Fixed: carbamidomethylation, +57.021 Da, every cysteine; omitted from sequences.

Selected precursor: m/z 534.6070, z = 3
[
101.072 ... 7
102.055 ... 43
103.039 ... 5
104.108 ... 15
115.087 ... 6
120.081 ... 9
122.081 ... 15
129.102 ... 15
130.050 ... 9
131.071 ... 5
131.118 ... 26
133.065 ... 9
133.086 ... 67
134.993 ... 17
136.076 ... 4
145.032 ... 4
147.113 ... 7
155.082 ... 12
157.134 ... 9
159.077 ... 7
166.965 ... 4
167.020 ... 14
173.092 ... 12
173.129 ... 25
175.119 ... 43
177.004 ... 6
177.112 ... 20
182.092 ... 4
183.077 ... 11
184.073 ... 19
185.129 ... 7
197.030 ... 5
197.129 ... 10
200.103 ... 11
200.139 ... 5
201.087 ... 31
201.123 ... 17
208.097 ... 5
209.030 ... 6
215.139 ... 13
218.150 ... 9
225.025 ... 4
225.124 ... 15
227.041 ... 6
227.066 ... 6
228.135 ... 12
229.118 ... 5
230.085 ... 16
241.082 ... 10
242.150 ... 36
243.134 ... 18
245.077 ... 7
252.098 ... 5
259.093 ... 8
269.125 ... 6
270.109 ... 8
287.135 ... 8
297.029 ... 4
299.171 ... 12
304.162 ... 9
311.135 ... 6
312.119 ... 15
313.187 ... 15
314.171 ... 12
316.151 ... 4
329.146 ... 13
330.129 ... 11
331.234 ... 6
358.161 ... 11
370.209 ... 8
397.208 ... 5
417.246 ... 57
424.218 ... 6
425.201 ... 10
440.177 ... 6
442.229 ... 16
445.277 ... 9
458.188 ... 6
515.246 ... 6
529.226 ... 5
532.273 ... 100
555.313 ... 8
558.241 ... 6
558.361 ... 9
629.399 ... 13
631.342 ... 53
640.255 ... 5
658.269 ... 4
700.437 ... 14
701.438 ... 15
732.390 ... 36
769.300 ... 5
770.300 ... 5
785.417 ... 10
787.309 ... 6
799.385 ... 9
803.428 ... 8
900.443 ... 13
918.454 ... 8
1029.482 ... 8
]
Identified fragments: imm. Q at 101.072, imm. E at 102.055, y1 at 175.119, b2-NH3 at 225.124, b2 at 242.150, y2-NH3 at 287.135, y2 at 304.162, internal-QAE-H2O at 311.135, b3 at 313.187, internal-AEL at 314.171, internal-TVD at 316.151, internal-QAE at 329.146, internal-LED at 358.161, y3 at 417.246, b4-H2O at 424.218, b4-NH3 at 425.201, b4 at 442.229, y4-NH3 at 515.246, y4 at 532.273, b5 at 555.313, y5 at 631.342, y6 at 732.390, y7-H2O at 785.417, b7 at 799.385, y7 at 803.428, y8-H2O at 900.443, y8 at 918.454, y9-H2O at 1029.482
Candidates:
* LQAELEDATVDLER, probability 99%
PTMs: none
Calculated monoisotopic mass: 1600.7944 Da
Mass error: +3.0 ppm
Bonds covered: 12 of 13
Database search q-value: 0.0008
Precursor neutral mass: 1600.799 Da
Stretches of unproven order: L1-Q2

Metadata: Taxon: Macrostomum lignano. Conditions of this sample: strain: DV1. Enzyme used for proteolysis: trypsin. Precursors were fragmented using HCD; instrument: Q Exactive.